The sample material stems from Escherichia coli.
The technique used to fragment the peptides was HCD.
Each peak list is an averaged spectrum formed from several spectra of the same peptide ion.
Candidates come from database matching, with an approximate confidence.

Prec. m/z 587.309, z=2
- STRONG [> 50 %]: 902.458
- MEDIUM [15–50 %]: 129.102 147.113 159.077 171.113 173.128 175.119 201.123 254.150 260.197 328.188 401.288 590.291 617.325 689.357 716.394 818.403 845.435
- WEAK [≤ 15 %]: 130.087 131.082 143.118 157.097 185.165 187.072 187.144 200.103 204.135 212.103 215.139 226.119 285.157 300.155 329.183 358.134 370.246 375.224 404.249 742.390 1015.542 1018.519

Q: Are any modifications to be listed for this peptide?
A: No, nothing to report.

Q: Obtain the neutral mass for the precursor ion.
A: In daltons, 1172.603, from (m/z − 1.00728) × 2.

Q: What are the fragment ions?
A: 902.46 y_8, 129.10 y_1-H2O, 173.13 int SI-CO, 716.39 y_6, 617.33 y_5, 147.11 y_1, 201.12 int SI, 260.20 y_2, 159.08 b_2, 845.44 y_7, 254.15 b_3-H2O, 171.11 int IG, 130.09 y_1-NH3, 329.18 b_4, 300.16 int IGE, 131.08 a_2, 375.22 y_3, 187.07 int GE, 358.13 int NQD, 143.12 int IG-CO, 1015.54 y_9

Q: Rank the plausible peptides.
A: ASIGEVNQDLK
Probability: 0.99
Not ruled out: nothing close

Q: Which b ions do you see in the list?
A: b2 and b4.